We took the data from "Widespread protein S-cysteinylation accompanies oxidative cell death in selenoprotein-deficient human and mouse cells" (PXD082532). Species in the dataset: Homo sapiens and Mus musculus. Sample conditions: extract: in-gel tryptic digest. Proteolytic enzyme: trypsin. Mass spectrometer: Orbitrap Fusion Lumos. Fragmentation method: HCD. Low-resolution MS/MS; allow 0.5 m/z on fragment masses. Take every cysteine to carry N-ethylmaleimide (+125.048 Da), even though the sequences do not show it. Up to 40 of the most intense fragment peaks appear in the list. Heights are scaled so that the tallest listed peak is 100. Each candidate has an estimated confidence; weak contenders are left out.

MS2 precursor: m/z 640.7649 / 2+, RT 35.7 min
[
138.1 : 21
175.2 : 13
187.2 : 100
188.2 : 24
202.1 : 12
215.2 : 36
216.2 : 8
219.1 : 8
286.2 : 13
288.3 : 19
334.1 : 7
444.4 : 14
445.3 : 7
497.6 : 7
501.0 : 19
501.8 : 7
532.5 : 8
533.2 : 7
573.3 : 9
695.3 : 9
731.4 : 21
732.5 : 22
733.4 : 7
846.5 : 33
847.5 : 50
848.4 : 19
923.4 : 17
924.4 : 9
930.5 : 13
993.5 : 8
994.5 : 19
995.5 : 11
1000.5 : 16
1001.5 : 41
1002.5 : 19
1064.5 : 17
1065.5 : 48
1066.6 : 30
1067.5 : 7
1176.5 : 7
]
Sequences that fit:
1. NDQCYEDIR 90%
Modified residues: only the fixed ones
Elemental formula: C52H77N15O21S
Calculated mass: 1279.5139 Da
Precursor error: +1.0 ppm
Intensity explained: 15%
Bond coverage: 5 of 8
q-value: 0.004
Neutral mass: 1279.515 Da
Fragment ions: 175.2: y1; 288.3: y2; 532.5: y4; 695.3: y5; 923.4: y6; 993.5: b7; 731.4: b5-18; 202.1: a2; 924.4: y6+i